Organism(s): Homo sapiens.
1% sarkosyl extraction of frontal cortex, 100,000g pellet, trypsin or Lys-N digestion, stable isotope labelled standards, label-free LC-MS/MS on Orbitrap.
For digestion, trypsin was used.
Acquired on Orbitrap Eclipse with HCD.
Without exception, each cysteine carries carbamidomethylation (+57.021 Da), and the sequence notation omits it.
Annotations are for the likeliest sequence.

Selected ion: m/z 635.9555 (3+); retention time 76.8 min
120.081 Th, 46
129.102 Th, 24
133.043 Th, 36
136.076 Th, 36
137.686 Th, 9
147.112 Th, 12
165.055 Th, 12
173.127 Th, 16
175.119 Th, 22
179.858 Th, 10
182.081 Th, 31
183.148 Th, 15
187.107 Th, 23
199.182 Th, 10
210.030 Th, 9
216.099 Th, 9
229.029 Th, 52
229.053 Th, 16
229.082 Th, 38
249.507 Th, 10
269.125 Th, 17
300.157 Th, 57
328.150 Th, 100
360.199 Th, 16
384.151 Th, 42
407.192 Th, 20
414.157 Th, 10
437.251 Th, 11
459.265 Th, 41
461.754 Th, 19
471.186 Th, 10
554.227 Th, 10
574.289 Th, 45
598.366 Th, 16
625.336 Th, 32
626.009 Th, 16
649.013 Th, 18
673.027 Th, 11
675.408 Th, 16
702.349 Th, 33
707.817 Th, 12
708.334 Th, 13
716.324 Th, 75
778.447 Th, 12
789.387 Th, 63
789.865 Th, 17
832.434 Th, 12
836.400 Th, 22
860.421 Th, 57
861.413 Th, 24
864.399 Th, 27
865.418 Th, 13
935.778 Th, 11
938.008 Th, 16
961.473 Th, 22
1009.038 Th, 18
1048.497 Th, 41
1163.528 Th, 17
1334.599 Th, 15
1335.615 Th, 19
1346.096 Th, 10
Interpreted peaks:
  328.15 b3
  716.32 y14 2+
  789.39 y7
  860.42 y8
  300.16 a3
  120.08 imm(F)
  574.29 y5
  384.15 int. PGND
  459.27 y4
  1048.50 y10
  229.08 b2
  702.35 y6
  175.12 y1
  961.47 y9
  269.13 int. PGN
  789.87 y15 2+
  1163.53 y11
  360.20 y3
  1334.60 y13
  707.82 y14-NH3 2+
  471.19 int. PGNDS
  216.10 int. SQ
ID: (+42.01)-ADVFPGNDSTASQDVANR (confidence 0.99)
Molecular formula: C78H120N24O32 | Matched intensity: 53% | Backbone bonds with an ion: 14 of 17 | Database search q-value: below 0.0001 | Measured neutral mass: 1904.845 Da | Residues the ladder does not order: A1-D2, G6-N7, A16-N17